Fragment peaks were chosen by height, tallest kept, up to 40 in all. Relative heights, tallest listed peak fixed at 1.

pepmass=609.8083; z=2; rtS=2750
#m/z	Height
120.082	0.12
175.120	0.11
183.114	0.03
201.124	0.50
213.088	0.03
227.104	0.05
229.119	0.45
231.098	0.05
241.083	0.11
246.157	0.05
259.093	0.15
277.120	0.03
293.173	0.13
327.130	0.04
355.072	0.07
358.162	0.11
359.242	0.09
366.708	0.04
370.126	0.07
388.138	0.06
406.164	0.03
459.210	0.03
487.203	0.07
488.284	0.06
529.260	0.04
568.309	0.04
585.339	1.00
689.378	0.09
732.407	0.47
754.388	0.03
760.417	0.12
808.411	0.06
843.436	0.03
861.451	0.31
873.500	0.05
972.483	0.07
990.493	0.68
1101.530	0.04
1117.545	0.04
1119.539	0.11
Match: VEEEFPELAR (confidence 99%)
Modifications: none; Molecular formula: C54H83N13O19; Theoretical neutral mass: 1217.5928 Da; Mass error: +7.6 ppm; Precursor neutral mass: 1217.602 Da; Residues whose order the peaks leave open: none
Fragment annotation:
585.339 y5+
990.493 y8+
201.124 a2+
732.407 y6+
229.119 b2+
861.451 y7+
259.093 internal EE
293.173 y5++
120.082 imm(F)
1119.539 y9+
175.120 y1+
241.083 internal EE-H2O
358.162 b3+
359.242 y3+
370.126 internal EEE-H2O
487.203 b4+
972.483 y8-H2O+
388.138 internal EEE
488.284 y4+
246.157 y2+
231.098 internal EE-CO
227.104 internal PE
568.309 y5-NH3+
1101.530 y9-H2O+
366.708 y6++
843.436 y7-H2O+
277.120 internal EF
406.164 internal EEF
459.210 a4+

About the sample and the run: The sample material stems from Homo sapiens. The technique used to fragment the peptides was HCD.